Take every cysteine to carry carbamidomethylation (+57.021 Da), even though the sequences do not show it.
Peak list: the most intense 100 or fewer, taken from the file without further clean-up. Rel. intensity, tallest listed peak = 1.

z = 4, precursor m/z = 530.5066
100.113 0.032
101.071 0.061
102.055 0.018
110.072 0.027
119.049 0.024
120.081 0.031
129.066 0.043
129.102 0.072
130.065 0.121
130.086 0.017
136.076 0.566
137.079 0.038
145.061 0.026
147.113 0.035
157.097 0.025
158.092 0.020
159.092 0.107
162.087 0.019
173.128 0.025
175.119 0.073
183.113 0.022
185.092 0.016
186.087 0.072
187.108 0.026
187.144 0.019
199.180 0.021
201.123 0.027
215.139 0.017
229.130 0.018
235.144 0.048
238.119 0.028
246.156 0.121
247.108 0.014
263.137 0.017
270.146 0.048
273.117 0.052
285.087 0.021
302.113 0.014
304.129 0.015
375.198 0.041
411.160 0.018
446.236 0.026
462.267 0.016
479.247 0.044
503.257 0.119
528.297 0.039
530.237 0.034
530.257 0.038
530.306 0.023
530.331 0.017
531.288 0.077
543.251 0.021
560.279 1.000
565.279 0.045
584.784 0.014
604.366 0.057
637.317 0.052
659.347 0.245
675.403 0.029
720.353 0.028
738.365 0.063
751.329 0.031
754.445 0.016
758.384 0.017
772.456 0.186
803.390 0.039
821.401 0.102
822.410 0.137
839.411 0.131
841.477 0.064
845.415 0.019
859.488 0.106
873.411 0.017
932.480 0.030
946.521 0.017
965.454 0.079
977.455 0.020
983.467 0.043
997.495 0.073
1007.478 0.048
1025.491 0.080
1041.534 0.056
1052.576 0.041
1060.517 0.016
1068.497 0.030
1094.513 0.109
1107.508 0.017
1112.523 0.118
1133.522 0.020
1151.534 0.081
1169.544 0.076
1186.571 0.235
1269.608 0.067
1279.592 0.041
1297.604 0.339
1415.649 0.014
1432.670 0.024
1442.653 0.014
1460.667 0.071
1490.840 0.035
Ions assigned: 101.071 imm(Q); 102.055 imm(E); 110.072 imm(H); 129.066 int(GA); 129.102 int(VG-CO); 136.076 imm(Y); 137.079 imm(Y) isotope; 145.061 int(SG); 157.097 int(VG); 158.092 y1-NH3+; 159.092 imm(W); 175.119 y1+; 186.087 int(NA); 229.130 y2-NH3+; 235.144 int(YV-CO); 246.156 y2+; 263.137 int(YV); 273.117 int(SGQ); 375.198 y3+; 446.236 y4+; 479.247 b4+; 503.257 y5+; 543.251 y6-NH3+; 560.279 y6+; 637.317 b6+; 659.347 y7+; 720.353 b7-H2O+; 738.365 b7+; 821.401 b8-H2O+; 822.410 y8+; 839.411 b8+; 997.495 a9+; 1025.491 b9+; 1094.513 y11+; 1112.523 b10+; 1151.534 b11-H2O+; 1169.544 b11+; 1269.608 a12+; 1279.592 b12-H2O+; 1297.604 b12+; 1432.670 a13+; 1442.653 b13-H2O+; 1460.667 b13+
Candidates:
1. RNAHSATTWSGQYVGGAEAR	high
Precursor mass error: -0.9 ppm; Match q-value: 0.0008; Stretches of unproven order: R1-H4, S5-A6

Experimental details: Sample from Nicotiana benthamiana. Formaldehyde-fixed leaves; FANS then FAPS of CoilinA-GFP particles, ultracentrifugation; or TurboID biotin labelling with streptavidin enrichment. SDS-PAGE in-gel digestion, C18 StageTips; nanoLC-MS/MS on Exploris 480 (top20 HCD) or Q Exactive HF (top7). Sample conditions: material: leaf; extract: streptavidin-enriched biotinylated proteins; treatment: biotin labelling; method: Q Exactive HF, top7; pooled peak list. Digested with trypsin. Multiply charged fragments may be listed at their singly charged m/z, since the data were charge-deconvoluted.